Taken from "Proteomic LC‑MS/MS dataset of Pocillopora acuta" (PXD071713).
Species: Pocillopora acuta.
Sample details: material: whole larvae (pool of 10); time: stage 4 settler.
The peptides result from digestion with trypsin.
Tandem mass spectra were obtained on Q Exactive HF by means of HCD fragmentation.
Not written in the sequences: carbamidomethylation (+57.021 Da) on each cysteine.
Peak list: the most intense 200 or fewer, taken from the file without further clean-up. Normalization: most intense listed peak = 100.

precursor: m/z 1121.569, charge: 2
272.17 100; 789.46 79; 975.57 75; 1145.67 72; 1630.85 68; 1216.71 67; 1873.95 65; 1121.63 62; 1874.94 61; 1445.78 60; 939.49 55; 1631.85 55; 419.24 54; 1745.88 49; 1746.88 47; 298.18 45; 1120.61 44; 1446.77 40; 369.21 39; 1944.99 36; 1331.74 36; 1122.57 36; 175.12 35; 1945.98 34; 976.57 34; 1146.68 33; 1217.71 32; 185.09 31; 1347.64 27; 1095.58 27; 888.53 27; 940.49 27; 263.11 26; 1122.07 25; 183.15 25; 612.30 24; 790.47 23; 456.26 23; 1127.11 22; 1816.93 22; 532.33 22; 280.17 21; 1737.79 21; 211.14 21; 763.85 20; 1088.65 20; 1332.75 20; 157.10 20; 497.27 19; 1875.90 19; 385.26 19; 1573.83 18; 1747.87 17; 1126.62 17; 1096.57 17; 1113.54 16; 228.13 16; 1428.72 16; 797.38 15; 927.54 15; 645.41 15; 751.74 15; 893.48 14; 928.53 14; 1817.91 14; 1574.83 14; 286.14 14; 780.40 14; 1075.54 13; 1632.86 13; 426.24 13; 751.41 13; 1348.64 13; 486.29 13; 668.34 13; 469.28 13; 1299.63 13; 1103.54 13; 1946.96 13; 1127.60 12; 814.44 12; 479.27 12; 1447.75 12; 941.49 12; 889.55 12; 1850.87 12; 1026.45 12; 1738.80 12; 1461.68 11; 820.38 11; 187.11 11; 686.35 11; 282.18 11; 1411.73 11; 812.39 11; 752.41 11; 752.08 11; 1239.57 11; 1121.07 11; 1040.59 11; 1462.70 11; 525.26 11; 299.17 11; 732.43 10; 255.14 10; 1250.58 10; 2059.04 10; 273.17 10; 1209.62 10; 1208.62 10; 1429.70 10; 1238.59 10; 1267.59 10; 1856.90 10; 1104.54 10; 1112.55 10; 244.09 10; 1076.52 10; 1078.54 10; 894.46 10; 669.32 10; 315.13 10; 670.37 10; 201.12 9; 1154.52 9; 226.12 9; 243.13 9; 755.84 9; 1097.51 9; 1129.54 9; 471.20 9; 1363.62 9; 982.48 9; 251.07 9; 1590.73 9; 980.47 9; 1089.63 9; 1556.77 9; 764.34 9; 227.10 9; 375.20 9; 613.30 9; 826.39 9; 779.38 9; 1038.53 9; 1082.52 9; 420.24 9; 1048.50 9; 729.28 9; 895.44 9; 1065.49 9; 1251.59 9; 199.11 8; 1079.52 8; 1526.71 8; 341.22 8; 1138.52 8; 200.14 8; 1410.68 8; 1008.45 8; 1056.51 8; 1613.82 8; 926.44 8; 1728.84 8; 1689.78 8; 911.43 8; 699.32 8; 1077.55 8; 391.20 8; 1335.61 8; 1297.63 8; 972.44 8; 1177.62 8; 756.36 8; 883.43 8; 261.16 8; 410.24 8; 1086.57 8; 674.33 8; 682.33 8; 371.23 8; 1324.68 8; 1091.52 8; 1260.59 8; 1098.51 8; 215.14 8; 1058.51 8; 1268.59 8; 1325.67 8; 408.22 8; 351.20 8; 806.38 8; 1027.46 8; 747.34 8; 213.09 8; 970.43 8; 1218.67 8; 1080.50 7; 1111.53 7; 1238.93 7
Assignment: SPIAGADGQNDAGLSVGSLLFPR, 99%
Theoretical neutral mass: 2241.1390 Da; From protein: Choloylglycine hydrolase/NAAA C-terminal domain-containing protein (PMEA_00025239, A0AAU9XLN9); Protein positions: 88-110; Cleavage: one end was not made by the enzyme; Stretches of unproven order: S1-P2
Identified fragments: 272.17 -> y2 | 789.46 -> y7 | 975.57 -> y9 | 1145.67 -> y11 | 1630.85 -> y16 | 1216.71 -> y12 | 1873.95 -> y19 | 1445.78 -> y14 | 1631.85 -> y16 iso1 | 419.24 -> y3 | 1745.88 -> y17 | 1746.88 -> y17 iso1 | 298.18 -> b3 | 1446.77 -> y14 iso1 | 369.21 -> b4 | 1944.99 -> y20 | 1331.74 -> y13 | 175.12 -> y1 | 1945.98 -> y20 iso1 | 976.57 -> y9 iso1 | 1146.68 -> y11 iso1 | 1217.71 -> y12 iso1 | 185.09 -> b2 | 888.53 -> y8 | 183.15 -> internal PI-CO | 612.30 -> b7 | 790.47 -> y7 iso1 | 1816.93 -> y18 | 532.33 -> y4 | 280.17 -> b3-H2O | 211.14 -> internal PI | 1088.65 -> y10 | 1332.75 -> y13 iso1 | 157.10 -> a2 | 497.27 -> b6 | 1573.83 -> y15 | 1747.87 -> y17 iso2 | 797.38 -> b9 | 645.41 -> y5 | 1574.83 -> y15 iso1 | 1632.86 -> y16 iso2 | 426.24 -> b5 | 469.28 -> a6 | 479.27 -> b6-H2O | 1026.45 -> b11 | 187.11 -> internal SV | 282.18 -> internal PIA | 525.26 -> internal PIAGAD | 732.43 -> y6 | 255.14 -> y2-NH3 | 1250.58 -> b14-NH3 | 273.17 -> y2 iso1 | 1267.59 -> b14 | 1856.90 -> y19-NH3 | 244.09 -> internal GAD | 669.32 -> b8 | 315.13 -> internal AGAD | 201.12 -> internal LS | 1154.52 -> b13 | 613.30 -> b7 iso1 | 779.38 -> b9-H2O | 420.24 -> y3 iso1 | 341.22 -> a4 | 1008.45 -> b11-H2O | 1613.82 -> y16-NH3 | 1728.84 -> y17-NH3 | 911.43 -> b10 | 883.43 -> a10 | 261.16 -> internal LF | 410.24 -> internal PIAGA | 371.23 -> internal GSLL | 1268.59 -> b14 iso1 | 408.22 -> b5-H2O | 351.20 -> b4-H2O